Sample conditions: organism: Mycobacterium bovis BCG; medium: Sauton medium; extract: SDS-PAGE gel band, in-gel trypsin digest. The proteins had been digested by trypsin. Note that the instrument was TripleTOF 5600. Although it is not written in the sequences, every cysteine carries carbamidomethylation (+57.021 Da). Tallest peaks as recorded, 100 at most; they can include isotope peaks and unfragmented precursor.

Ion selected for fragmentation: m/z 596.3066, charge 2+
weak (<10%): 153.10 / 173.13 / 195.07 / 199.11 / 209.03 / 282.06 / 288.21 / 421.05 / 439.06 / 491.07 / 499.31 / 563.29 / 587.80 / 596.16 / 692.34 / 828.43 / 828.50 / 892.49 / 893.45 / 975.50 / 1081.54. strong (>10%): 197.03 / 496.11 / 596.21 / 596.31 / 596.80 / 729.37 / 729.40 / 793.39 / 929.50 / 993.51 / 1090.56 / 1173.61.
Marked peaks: 288.21 -> y2 +LR, 793.39 -> y6, 993.51 -> y8 +TV, 1090.56 -> y9 +P, 199.11 -> b2 +TP, 499.31 -> y4-64, 975.50 -> y8-18, 587.80 -> parent-17^2, 596.31 -> parent^2, 596.80 -> parent^2+i
Candidate: TPTVTEQM[Oxidation]LR
Certainty: 99%
Mods: oxidation on M8
Calculated monoisotopic mass: 1190.5965 Da
Mass error: +1.8 ppm
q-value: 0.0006
Order taken from the database: T3-V4, T5-M8, L9-R10